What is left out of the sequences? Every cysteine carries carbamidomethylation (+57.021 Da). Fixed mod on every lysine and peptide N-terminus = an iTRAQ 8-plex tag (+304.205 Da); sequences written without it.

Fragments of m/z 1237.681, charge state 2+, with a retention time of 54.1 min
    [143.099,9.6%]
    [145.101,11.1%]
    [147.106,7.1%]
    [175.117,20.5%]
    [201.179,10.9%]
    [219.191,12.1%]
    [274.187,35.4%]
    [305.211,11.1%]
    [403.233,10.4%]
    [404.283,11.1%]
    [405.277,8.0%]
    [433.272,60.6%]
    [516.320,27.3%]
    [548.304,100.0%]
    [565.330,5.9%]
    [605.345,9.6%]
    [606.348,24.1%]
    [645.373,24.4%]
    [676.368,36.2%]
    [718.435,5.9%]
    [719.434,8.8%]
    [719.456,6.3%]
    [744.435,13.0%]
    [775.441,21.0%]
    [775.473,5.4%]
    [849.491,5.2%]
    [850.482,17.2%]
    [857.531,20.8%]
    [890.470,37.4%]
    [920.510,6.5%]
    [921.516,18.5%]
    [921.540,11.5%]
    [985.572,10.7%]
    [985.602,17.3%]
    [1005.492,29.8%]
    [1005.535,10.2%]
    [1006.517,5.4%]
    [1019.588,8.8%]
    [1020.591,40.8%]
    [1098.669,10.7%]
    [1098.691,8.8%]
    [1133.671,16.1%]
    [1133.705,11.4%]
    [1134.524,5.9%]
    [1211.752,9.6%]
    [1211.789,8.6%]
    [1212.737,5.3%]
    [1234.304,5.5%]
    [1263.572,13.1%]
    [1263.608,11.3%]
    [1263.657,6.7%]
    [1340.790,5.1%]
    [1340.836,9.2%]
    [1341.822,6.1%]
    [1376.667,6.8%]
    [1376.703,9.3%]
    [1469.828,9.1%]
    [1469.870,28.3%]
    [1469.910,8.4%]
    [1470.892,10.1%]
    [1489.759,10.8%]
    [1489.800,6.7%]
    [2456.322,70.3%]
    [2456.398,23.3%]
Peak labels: y1 at 175.117, y2 at 274.187, y3 at 403.233, a1 at 405.277, b1 at 433.272, y4 at 516.320, b2 at 548.304, y5 at 645.373, b3 at 676.368, y6 at 744.435, b4 at 775.441, y7 at 857.531, b5 at 890.470, y8 at 985.572, b6 at 1005.492, y9 at 1098.669, b7 at 1134.524, y10 at 1211.752, b8 at 1263.572, y11 at 1340.790, b9 at 1376.667, y12 at 1469.828, b10 at 1489.759
Peptide candidates:
1. QDQVDDEELLQLVELEVR	almost certain
Modifications: only the fixed ones; Chemical formula: C99[13C]7H176N27[15N]O39; Calculated monoisotopic mass: 2473.2855 Da; Share of listed intensity explained: 50%; Bond coverage: 17 of 17; Protein match: Elongation factor Tu (Ahy_B03g068713, A0A445AB33); Location: 218-235; Species: Arachis hypogaea; Measured neutral mass: 2473.347 Da

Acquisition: The material is from Arachis hypogaea. The sample: run type: fraction series; material: shell; extract: high-pH reversed-phase peptide fraction; itraq channels: mixed treatment conditions. Cleavage enzyme: trypsin. Acquisition was done on TripleTOF 5600.